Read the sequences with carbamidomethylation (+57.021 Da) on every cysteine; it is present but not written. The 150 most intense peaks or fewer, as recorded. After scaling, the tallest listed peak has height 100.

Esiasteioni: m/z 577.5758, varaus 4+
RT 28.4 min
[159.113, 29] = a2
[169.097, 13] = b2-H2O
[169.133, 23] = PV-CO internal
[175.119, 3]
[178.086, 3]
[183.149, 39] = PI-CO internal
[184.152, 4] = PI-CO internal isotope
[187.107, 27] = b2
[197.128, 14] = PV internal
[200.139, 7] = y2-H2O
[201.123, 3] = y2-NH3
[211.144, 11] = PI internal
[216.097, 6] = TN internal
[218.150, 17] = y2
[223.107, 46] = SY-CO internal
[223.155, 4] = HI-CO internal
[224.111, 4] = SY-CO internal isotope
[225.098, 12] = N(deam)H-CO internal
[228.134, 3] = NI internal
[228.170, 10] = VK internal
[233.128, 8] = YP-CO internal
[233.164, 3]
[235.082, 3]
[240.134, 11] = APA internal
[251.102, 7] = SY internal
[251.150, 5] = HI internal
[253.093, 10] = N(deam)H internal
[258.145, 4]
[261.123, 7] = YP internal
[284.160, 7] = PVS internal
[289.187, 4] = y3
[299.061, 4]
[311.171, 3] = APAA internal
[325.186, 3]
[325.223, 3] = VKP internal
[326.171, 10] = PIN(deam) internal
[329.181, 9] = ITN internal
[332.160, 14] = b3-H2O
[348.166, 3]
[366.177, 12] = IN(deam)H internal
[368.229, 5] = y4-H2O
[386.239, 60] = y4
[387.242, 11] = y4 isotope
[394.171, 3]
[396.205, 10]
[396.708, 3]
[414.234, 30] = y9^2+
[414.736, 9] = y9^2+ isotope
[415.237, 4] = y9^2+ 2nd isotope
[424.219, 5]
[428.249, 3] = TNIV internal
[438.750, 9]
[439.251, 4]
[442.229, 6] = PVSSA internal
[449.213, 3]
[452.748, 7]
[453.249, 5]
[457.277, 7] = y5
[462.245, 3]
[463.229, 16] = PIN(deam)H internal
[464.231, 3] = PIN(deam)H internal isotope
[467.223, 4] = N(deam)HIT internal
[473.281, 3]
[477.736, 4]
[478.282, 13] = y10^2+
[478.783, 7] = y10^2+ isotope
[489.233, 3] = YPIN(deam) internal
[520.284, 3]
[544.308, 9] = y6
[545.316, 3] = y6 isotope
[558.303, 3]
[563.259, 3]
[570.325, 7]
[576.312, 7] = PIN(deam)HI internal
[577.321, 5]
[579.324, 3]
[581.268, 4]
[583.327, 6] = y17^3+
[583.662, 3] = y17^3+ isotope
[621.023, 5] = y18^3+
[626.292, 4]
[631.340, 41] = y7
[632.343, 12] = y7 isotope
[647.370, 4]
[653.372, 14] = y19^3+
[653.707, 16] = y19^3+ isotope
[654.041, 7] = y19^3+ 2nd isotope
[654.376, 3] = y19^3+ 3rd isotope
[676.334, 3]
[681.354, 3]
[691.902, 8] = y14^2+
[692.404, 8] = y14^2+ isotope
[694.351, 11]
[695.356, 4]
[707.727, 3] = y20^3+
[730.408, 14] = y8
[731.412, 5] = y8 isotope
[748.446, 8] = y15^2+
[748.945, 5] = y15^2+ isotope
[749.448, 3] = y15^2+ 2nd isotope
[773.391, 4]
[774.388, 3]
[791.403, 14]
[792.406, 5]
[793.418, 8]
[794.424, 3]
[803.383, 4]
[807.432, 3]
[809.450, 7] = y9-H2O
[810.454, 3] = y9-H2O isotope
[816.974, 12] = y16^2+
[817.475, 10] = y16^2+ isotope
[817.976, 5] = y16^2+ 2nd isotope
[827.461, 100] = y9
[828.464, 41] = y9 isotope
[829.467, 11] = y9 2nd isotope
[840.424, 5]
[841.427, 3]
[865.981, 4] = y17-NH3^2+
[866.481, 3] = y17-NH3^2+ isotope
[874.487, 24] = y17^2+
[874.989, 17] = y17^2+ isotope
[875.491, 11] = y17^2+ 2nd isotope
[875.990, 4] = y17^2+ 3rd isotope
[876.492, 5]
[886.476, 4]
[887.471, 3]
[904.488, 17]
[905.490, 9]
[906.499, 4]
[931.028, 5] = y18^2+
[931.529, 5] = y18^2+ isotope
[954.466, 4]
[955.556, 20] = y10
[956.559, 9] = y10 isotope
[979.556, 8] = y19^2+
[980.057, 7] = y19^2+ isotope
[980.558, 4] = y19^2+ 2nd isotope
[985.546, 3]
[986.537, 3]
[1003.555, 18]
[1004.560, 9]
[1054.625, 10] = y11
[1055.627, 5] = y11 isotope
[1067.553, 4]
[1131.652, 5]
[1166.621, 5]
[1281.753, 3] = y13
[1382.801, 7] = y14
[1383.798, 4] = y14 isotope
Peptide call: VSYPIN(deam)HITNIVKPVSSAPAAK 0.98
Error: +4.6 ppm; Intensity explained: 79%; Source protein: Phosphoenolpyruvate carboxykinase (ATP) (pckA, C7GDF5); Neutral mass: 2306.274 Da

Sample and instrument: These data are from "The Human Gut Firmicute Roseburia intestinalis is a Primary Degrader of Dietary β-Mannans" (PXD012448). Species of origin: Roseburia intestinalis L1-82. Experimental condition: strain: L1-82; genome: PRJNA30005; medium: YCFA with 0.5% glucose; time: mid-exponential phase. Cleaved with trypsin. The measurements used Q Exactive as the mass spectrometer and HCD for fragmentation.